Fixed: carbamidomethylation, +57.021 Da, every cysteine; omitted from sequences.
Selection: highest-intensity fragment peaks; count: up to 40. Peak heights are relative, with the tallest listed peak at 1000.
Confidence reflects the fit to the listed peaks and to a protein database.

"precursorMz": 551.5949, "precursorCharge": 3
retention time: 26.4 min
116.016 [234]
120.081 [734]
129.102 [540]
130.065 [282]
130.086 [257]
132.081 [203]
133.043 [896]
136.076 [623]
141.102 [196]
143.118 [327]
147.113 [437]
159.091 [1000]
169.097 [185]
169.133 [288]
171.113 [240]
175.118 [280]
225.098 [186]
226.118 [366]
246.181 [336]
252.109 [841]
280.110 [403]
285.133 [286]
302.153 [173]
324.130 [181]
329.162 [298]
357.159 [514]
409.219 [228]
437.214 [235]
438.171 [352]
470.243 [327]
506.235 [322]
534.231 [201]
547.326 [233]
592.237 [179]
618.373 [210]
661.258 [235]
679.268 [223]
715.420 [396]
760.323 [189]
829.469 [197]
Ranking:
#1 CFFHSVCPAGMIVK: 0.99
Elemental formula: C74H113N19O18S3 | Monoisotopic mass: 1651.7673 Da | Precursor error: -2.7 ppm | Explained intensity: 48% | Bonds covered: 7 of 13 | Protein match: Tumor necrosis factor receptor superfamily member 8 (TNFRSF8, P28908) | Protein positions: 125-138 | Precursor neutral mass: 1651.763 Da
Marked peaks:
120.081	F immonium
129.102	y1-H2O
130.086	y1-NH3
133.043	a1
147.113	y1
226.118	int PAG
246.181	y2
280.110	a2
302.153	int GMI
357.159	int VCP
470.243	int PAGMI
547.326	y5
592.237	b4
618.373	y6
661.258	b5-H2O
679.268	b5
715.420	y7
760.323	b6-H2O

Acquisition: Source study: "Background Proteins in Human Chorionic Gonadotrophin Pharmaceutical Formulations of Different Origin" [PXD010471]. Organism(s): Homo sapiens. The protease here was trypsin. Precursors were fragmented using HCD; instrument: Q Exactive.